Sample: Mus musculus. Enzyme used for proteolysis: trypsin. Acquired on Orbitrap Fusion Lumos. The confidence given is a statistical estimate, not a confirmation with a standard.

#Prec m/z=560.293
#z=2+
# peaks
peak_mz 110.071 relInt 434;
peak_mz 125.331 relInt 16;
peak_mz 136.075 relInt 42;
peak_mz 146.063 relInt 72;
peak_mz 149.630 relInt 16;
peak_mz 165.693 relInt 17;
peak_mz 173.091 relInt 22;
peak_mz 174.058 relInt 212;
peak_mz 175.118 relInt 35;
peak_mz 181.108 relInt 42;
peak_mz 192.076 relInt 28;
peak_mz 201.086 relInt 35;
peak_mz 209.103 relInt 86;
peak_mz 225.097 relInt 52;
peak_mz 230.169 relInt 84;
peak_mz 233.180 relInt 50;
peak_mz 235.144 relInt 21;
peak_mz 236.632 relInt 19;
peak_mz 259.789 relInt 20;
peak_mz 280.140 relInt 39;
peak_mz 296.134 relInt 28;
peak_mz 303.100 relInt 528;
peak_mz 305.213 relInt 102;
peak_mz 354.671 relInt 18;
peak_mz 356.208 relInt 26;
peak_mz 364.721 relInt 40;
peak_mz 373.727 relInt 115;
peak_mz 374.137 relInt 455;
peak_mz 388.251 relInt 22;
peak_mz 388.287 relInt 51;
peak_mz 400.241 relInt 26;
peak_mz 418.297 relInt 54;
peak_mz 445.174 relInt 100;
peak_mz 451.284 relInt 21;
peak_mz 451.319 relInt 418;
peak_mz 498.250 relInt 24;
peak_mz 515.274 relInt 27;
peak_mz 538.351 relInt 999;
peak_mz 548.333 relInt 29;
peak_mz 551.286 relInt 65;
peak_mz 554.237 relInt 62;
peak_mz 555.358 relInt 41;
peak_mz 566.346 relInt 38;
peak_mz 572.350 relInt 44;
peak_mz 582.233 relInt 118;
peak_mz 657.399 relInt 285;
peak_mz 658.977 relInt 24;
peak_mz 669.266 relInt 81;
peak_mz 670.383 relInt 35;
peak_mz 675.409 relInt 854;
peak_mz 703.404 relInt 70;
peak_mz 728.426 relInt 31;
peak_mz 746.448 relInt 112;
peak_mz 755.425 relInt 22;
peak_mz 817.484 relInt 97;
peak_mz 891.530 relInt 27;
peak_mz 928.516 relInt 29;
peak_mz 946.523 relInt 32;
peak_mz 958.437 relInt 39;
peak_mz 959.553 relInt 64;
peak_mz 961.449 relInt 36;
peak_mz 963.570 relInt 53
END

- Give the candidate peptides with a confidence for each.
  (+42.01)-MEAAHSK(+304.21), probability 0.99

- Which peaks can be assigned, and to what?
  110.071 = immonium H; 146.063 = a1; 173.091 = int(EA-CO); 174.058 = b1; 181.108 = int(AH-CO); 201.086 = int(EA); 209.103 = int(AH); 225.097 = int(HS); 280.140 = int(AAH); 296.134 = int(AHS); 303.100 = b2; 305.213 = intact tag; 364.721 = y4-H2O++; 373.727 = y4++; 374.137 = b3; 400.241 = y5-H2O++; 445.174 = b4; 451.319 = y1; 538.351 = y2; 551.286 = p-H2O++; 554.237 = a5; 582.233 = b5; 657.399 = y3-H2O; 669.266 = b6; 675.409 = y3; 746.448 = y4; 817.484 = y5; 928.516 = y6-H2O; 946.523 = y6

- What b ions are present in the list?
  b1, b2, b3, b4, b5 and b6.

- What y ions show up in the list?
  y1, y2, y3, y4, y5 and y6.